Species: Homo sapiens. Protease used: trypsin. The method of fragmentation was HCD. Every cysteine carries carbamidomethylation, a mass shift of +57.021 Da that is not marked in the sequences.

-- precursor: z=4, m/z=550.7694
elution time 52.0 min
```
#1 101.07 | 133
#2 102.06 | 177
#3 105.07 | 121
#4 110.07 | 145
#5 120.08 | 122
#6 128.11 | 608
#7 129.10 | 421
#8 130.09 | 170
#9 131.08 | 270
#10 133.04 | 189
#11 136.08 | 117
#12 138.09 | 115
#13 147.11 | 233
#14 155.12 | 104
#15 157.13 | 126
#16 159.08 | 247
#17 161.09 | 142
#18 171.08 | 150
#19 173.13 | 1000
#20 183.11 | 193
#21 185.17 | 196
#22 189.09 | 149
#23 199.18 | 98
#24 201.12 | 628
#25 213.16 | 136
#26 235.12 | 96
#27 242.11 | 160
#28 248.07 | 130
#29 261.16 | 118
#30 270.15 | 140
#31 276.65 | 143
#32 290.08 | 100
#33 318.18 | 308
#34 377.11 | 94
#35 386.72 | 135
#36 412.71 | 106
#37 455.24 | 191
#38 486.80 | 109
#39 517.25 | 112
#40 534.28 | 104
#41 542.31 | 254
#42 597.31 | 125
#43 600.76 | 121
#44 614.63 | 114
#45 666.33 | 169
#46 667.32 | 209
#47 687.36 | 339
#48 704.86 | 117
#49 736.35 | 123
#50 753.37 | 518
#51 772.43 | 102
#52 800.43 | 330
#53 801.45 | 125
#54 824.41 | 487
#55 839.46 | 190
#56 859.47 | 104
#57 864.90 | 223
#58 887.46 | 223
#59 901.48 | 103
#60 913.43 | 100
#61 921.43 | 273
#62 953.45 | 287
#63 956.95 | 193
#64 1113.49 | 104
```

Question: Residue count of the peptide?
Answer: 21 residues in total.

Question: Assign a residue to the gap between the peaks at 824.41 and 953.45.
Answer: Delta = 129.04; match: glutamate (E) (residue mass 129.04).

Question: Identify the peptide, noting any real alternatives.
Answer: VTSALSRDGISCEASNPHGNK
Confidence: 99%
Other possibilities: n/a

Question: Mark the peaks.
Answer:
m/z 147.11: y1
m/z 261.16: y2
m/z 131.08: y2^2
m/z 318.18: y3
m/z 455.24: y4
m/z 276.65: y5^2
m/z 666.33: y6
m/z 753.37: y7
m/z 824.41: y8
m/z 412.71: y8^2
m/z 953.45: y9
m/z 1113.49: y10
m/z 600.76: y11^2
m/z 864.90: y16^2
m/z 921.43: y17^2
m/z 614.63: y17^3
m/z 956.95: y18^2
m/z 667.32: y19^3
m/z 201.12: b2
m/z 887.46: b9
m/z 129.10: y1-H2O
m/z 130.09: y1-NH3
m/z 736.35: y7-NH3
m/z 183.11: b2-H2O
m/z 270.15: b3-H2O
m/z 173.13: a2
m/z 859.47: a9
m/z 159.08: SA internal
m/z 161.09: TS-CO internal
m/z 171.08: TS-H2O internal
m/z 189.09: TS internal
m/z 235.12: PH internal
m/z 248.07: SC internal
m/z 290.08: CE internal
m/z 377.11: SCE internal
m/z 102.06: imm(E)
m/z 110.07: imm(H)
m/z 133.04: imm(C(cam))